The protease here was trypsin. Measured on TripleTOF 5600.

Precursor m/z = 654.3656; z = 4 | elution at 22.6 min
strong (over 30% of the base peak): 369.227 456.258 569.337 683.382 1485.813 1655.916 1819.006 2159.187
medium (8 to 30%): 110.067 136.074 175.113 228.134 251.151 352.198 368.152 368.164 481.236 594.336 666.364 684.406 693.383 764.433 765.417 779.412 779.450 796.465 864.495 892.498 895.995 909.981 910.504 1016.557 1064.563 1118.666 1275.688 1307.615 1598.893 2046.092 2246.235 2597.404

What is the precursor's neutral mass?
M = (m/z − 1.00728) × 4 = 2613.433 Da.

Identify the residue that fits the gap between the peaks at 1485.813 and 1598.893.
The gap comes to 113.080. The residue that fits is leucine or isoleucine (L/I), residue mass 113.084.

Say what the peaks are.
- 175.113: y1 +R
- 369.227: y3 +PP
- 456.258: y4 +S
- 569.337: y5 +L
- 683.382: y6 +N
- 796.465: y7 +L
- 1016.557: y9 +GY
- 368.152: b3 +TEH
- 481.236: b4 +L
- 594.336: b5 +L
- 693.383: b6 +V
- 764.433: b7 +A
- 1064.563: b10 +GSR
- 1275.688: b13 +PGG
- 1485.813: b15 +PI
- 1598.893: b16 +I
- 1655.916: b17 +G
- 1819.006: b18 +Y
- 909.981: b18(2+)
- 2046.092: b20 +LN
- 2159.187: b21 +L
- 2246.235: b22 +S
- 352.198: y3-NH3
- 666.364: y6-NH3
- 779.450: y7-NH3
- 228.134: LN internal
- 251.151: HL internal
- 136.074: immonium Y

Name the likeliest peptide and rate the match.
TEHLLVAGSRPGGPIIGYLNLSPPR
Confidence in the match: 99%

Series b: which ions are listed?
b3, b4, b5, b6, b7, b10, b13, b15, b16, b17, b18, b20, b21 and b22.

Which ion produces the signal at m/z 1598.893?
The signal at m/z 1598.893 corresponds to b16, namely the first 16 residues (TEHLLVAGSRPGGPII), charge 1+.

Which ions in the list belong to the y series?
y1, y3, y4, y5, y6, y7 and y9.